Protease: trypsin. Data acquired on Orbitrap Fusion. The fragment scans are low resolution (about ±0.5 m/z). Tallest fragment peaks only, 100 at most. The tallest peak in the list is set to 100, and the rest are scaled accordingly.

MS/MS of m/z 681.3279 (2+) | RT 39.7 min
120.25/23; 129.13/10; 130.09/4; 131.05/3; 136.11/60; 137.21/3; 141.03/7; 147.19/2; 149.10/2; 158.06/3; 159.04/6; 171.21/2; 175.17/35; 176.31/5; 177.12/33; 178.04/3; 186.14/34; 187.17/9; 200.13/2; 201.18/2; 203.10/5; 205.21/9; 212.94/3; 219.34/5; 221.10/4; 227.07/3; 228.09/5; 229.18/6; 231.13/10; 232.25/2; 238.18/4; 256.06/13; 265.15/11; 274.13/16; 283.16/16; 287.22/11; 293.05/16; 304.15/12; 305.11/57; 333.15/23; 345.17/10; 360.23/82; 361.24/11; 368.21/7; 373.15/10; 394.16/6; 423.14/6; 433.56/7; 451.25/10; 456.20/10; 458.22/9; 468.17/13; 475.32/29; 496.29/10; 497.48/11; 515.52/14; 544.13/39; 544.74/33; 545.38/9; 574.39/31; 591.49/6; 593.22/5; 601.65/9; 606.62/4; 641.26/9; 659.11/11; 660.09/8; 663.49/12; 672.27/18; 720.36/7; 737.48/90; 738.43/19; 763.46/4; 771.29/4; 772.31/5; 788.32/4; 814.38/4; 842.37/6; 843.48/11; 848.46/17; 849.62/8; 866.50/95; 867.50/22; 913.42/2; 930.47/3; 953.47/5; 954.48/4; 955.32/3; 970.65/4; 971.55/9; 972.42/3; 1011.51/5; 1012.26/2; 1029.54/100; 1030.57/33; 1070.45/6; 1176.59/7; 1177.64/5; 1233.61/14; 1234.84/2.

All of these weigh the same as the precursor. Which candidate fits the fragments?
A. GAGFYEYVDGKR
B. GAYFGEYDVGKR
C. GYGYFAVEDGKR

GAGFYEYVDGKR, listed as A.

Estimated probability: 0.99
Peak identities: 175.17 (y1); 360.23 (y3); 475.32 (y4); 574.39 (y5); 737.48 (y6); 866.50 (y7); 1029.54 (y8); 515.52 (y8++); 1176.59 (y9); 1233.61 (y10); 129.13 (b2); 186.14 (b3); 333.15 (b4); 496.29 (b5); 788.32 (b7); 458.22 (y4-NH3); 720.36 (y6-NH3); 848.46 (y7-H2O); 1011.51 (y8-H2O); 468.17 (a5); 672.27 (precursor-H2O++); 120.25 (imm F); 136.11 (imm Y); 361.24 (y3 iso1); 738.43 (y6 iso1); 849.62 (y7-H2O iso1); 867.50 (y7 iso1); 1030.57 (y8 iso1); 1177.64 (y9 iso1)